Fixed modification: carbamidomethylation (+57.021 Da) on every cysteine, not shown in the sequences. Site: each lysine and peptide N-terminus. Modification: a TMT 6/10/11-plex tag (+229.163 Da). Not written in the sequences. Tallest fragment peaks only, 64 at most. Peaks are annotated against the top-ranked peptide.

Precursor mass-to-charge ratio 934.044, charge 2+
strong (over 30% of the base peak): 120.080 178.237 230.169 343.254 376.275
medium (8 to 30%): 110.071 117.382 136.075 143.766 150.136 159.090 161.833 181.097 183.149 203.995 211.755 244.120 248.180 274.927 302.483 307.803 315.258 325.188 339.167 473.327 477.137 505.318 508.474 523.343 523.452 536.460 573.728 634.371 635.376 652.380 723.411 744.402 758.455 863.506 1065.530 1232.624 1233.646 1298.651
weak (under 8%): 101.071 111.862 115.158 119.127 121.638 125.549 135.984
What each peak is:
imm(F)	120.08
intact tag	230.17
a1	315.26
b1	343.25
y1	376.28
y2	523.34
y3-H2O	634.37
y3	652.38
Best match: LILSTDTLEEFK 90%
Modifications: only the fixed ones
Elemental formula: C80[13C]8H145N15[15N]2O26
Calculated mass: 1866.0756 Da
Explained intensity: 34%
Bonds covered: 4 of 11
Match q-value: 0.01
Protein: Mitochondrial nucleoid factor 1 (UQCC2, A0ABI7YS05)
Organism: Felis catus
Order not shown by the fragments: I2-E9

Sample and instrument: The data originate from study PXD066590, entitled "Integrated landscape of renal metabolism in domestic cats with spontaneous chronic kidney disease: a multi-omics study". The sample analysed here came from Felis catus. The protein sample was treated with trypsin for digestion. The mass spectrometer used for acquisition was Orbitrap Fusion Lumos.